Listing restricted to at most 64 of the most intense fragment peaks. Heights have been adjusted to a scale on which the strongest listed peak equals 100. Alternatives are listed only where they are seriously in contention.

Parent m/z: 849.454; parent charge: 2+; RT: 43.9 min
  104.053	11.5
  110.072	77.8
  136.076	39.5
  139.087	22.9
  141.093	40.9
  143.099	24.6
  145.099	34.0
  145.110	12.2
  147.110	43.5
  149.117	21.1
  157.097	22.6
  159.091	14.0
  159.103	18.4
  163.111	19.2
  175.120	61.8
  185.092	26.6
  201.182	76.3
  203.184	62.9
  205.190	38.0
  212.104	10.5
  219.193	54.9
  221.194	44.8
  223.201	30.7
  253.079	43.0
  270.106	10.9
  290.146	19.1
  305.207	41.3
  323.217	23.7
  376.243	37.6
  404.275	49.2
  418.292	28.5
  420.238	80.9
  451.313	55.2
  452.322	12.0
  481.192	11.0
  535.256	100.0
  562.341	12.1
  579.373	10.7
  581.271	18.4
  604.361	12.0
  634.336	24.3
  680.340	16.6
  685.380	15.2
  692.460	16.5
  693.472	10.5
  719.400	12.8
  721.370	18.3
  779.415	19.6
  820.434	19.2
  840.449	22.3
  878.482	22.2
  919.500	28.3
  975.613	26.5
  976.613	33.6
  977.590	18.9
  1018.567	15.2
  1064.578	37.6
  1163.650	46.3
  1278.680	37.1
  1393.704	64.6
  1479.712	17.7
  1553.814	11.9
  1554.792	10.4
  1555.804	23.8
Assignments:
Imm-M: 104.05
y1: 175.12
b1: 420.24
b2: 535.26
y5: 581.27
b3: 634.34
y6: 680.34
b4: 721.37
y7: 779.42
b5: 820.43
parent-H2O++: 840.45
y8: 878.48
b6: 919.50
b7: 1018.57
y10: 1064.58
y11: 1163.65
y12: 1278.68
Sequence: (itraq8)-DDVSVVVVSTMSR
How sure: 99%
Elemental formula: C64[13C]7H124N19[15N]O25S
Calculated mass: 1696.8972 Da
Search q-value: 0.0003
Source protein: Putative ADP-ribosylation factor-binding protein GGA3 isoform X1 (C7M84_005523, A0A423THB8)
Neutral mass: 1696.893 Da

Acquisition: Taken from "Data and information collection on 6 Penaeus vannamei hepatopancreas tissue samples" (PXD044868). Material from Penaeus vannamei was analysed. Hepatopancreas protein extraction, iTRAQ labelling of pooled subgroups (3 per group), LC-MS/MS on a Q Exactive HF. Recorded for this sample: material: hepatopancreas; treatment: white spot syndrome virus infection; time: 12 h post infection. Digestion enzyme: trypsin. The instrument in this experiment was Q Exactive HF.